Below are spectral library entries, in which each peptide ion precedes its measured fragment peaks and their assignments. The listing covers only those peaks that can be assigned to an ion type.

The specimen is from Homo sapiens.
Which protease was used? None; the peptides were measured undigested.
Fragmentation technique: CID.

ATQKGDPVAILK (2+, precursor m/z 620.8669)
> peak 260.196 14 y(2)
> peak 283.139 8 b(3)-H2O
> peak 373.279 5 y(3)
> peak 411.234 9 b(4)-H2O
> peak 444.317 5 y(4)
> peak 470.791 6 y(9)^2+
> peak 482.264 10 b(10)-H2O^2+
> peak 491.271 5 b(10)^2+
> peak 525.816 11 y(10)-H2O^2+
> peak 526.313 21 y(10)-NH3^2+
> peak 534.823 6 y(10)^2+
> peak 583.282 32 b(6)-H2O
> peak 585.348 5 y(11)^2+
> peak 585.849 5 y(11)^2+ 13C
> peak 601.293 47 b(6)
> peak 640.438 100 y(6)
> peak 755.461 5 y(7)
> peak 779.405 5 b(8)-H2O
> peak 812.487 68 y(8)
> peak 850.444 5 b(9)-H2O
> peak 868.450 11 b(9)
> peak 940.582 20 y(9)
> peak 963.526 10 b(10)-H2O
> peak 981.536 22 b(10)
> peak 1076.606 5 b(11)-H2O
> peak 1094.618 9 b(11)
Confidence: firm

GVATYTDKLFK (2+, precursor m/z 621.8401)
> peak 294.180 10 y(2)
> peak 311.170 4 b(4)-H2O
> peak 329.181 7 b(4)
> peak 407.264 8 y(3)
> peak 457.752 9 y(7)^2+
> peak 474.234 12 b(5)-H2O
> peak 492.245 4 b(5)
> peak 499.271 7 y(8)-H2O^2+
> peak 508.276 42 y(8)^2+
> peak 517.349 5 y(4)-H2O
> peak 534.789 35 y(9)-H2O^2+
> peak 535.360 35 y(4)
> peak 543.794 100 y(9)^2+
> peak 575.283 4 b(6)-H2O
> peak 650.386 11 y(5)
> peak 690.309 9 b(7)-H2O
> peak 708.318 8 b(7)
> peak 733.424 5 y(6)-H2O
> peak 751.434 49 y(6)
> peak 896.486 4 y(7)-H2O
> peak 914.497 51 y(7)
> peak 931.490 6 b(9)-H2O
> peak 949.498 17 b(9)
> peak 1015.544 29 y(8)
> peak 1068.571 7 y(9)-H2O
> peak 1078.556 6 b(10)-H2O
> peak 1086.581 25 y(9)
> peak 1096.565 23 b(10)
Confidence: firm

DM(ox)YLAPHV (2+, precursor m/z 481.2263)
> peak 255.145 18 y(2)
> peak 263.069 33 b(2)
> peak 352.197 38 y(3)
> peak 408.122 9 b(3)-H2O
> peak 422.686 9 b(7)^2+
> peak 423.234 100 y(4)
> peak 426.132 52 b(3)
> peak 449.225 14 parent-CH4SO^2+
> peak 511.222 12 a(4)
> peak 521.207 8 b(4)-H2O
> peak 536.318 36 y(5)
> peak 539.216 56 b(4)
> peak 610.253 21 b(5)
> peak 699.382 83 y(6)
Confidence: firm